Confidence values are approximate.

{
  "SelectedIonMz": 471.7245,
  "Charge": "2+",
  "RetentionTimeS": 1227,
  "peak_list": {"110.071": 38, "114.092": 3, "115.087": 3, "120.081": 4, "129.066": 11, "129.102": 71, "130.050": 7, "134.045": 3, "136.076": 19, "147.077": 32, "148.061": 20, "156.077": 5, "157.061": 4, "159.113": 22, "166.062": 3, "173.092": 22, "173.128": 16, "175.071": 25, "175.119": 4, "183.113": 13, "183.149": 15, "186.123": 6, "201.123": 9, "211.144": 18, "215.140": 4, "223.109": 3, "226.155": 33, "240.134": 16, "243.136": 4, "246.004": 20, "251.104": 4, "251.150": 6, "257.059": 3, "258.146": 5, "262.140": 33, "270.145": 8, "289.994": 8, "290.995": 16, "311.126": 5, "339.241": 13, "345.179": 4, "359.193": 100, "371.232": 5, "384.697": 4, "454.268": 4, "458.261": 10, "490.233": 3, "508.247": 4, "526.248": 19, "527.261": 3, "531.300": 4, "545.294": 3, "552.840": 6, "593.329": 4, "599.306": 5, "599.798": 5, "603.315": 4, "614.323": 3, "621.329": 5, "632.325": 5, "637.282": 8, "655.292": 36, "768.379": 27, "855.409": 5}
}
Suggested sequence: SSLEKSYE
Certainty: secure, 99%
Formula: C40H63N9O17
Precursor mass error: +0.3 ppm
Matched intensity: 30%
Neutral mass: 941.434 Da
Residues whose order the peaks leave open: none
Fragment ions: 130.050 is y1-H2O, 136.076 is immonium Y, 147.077 is a2, 148.061 is y1, 157.061 is b2-H2O, 175.071 is b2, 270.145 is b3-H2O, 311.126 is y2, 345.179 is int. EKS, 371.232 is int. LEK, 384.697 is y6++, 458.261 is int. SLEK, 508.247 is y4-H2O, 526.248 is y4, 545.294 is b5, 632.325 is b6, 637.282 is y5-H2O, 655.292 is y5, 768.379 is y6, 855.409 is y7

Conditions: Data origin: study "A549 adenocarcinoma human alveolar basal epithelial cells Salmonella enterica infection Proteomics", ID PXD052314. Organisms in this study: Escherichia coli and Homo sapiens. A549 cells infected with Salmonella enterica; MAPP proteasome-peptide isolation, proteasome pull-down and whole-cell extract; trypsin digestion for shotgun; label-free LC-MS/MS on Orbitrap Exploris 480. There was no protease digestion in this experiment. Acquisition: HCD on Orbitrap Exploris 480.